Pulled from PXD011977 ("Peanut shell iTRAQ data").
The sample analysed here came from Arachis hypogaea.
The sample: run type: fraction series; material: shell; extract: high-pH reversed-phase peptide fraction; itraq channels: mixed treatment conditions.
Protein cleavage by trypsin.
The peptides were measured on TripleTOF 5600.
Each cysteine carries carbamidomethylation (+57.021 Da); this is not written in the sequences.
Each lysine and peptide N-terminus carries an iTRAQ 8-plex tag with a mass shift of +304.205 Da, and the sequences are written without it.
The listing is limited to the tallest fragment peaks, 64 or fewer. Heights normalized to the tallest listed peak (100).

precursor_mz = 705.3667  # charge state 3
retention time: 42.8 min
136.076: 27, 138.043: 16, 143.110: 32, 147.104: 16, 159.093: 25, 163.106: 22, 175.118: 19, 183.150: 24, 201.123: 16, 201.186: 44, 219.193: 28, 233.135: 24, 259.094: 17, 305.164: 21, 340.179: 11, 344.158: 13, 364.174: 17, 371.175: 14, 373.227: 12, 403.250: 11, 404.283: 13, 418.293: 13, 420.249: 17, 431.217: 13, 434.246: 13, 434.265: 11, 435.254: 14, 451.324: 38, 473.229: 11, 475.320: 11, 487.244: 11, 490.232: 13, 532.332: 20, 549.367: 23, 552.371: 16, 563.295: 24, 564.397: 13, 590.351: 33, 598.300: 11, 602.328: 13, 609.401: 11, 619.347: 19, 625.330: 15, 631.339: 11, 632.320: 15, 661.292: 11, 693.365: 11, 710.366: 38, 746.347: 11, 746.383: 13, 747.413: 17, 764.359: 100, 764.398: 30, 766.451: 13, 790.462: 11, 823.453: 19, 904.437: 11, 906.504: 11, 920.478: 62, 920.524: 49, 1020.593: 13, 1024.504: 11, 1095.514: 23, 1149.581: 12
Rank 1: EESNPYAVPISMGIFR
Probability correct: 90%
PTMs: only the fixed ones
Elemental formula: C88[13C]7H148N23[15N]O28S
Cleavages seen: 7 of 15
Neutral mass: 2113.078 Da
Annotated peaks:
136.076: 27 (Y immonium), 138.043: 16 (?), 143.110: 32 (?), 147.104: 16 (?), 159.093: 25 (?), 163.106: 22 (?), 175.118: 19 (y1), 183.150: 24 (?), 201.123: 16 (?), 201.186: 44 (?), 219.193: 28 (?), 233.135: 24 (?), 259.094: 17 (?), 305.164: 21 (y2-NH3), 340.179: 11 (?), 344.158: 13 (?), 364.174: 17 (?), 371.175: 14 (?), 373.227: 12 (?), 403.250: 11 (?), 404.283: 13 (?), 418.293: 13 (?), 420.249: 17 (?), 431.217: 13 (?), 434.246: 13 (?), 434.265: 11 (?), 435.254: 14 (?), 451.324: 38 (?), 473.229: 11 (?), 475.320: 11 (?), 487.244: 11 (?), 490.232: 13 (?), 532.332: 20 (?), 549.367: 23 (?), 552.371: 16 (?), 563.295: 24 (b2), 564.397: 13 (?), 590.351: 33 (?), 598.300: 11 (?), 602.328: 13 (?), 609.401: 11 (?), 619.347: 19 (?), 625.330: 15 (?), 631.339: 11 (?), 632.320: 15 (b3-H2O), 661.292: 11 (?), 693.365: 11 (?), 710.366: 38 (y6), 746.347: 11 (?), 746.383: 13 (?), 747.413: 17 (?), 764.359: 100 (b4), 764.398: 30 (?), 766.451: 13 (?), 790.462: 11 (?), 823.453: 19 (y7), 904.437: 11 (?), 906.504: 11 (?), 920.478: 62 (?), 920.524: 49 (?), 1020.593: 13 (?), 1024.504: 11 (b6), 1095.514: 23 (b7), 1149.581: 12 (?)